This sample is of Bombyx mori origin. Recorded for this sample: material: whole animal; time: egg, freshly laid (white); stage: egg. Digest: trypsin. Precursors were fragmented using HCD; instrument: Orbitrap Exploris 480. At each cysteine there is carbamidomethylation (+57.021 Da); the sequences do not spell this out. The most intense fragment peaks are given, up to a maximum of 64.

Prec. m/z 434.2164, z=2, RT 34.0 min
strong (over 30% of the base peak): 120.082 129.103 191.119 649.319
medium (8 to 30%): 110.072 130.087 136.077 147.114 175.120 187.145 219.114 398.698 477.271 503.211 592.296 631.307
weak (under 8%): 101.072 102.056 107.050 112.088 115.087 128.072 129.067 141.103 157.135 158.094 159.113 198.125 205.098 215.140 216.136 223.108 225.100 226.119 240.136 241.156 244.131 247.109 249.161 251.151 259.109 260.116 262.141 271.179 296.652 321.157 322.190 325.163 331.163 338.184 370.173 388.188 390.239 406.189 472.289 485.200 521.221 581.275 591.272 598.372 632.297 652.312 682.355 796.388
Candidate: AFGDSKDK (prob. 99%)
Modifications: none
Formula: C37H58N10O14
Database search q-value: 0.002
Residues the ladder does not order: none
Annotated peaks: 120.082 imm. F, 129.103 y1-18, 130.087 y1-17, 147.114 y1, 191.119 a2, 198.125 int(SK-18), 205.098 int(FG), 216.136 int(SK), 219.114 b2, 244.131 y2-18, 262.141 y2, 296.652 y5^2, 325.163 y6^2, 331.163 int(DSK), 388.188 int(GDSK), 390.239 y3, 398.698 y7^2, 477.271 y4, 592.296 y5, 631.307 y6-18, 632.297 y6-17, 649.319 y6, 796.388 y7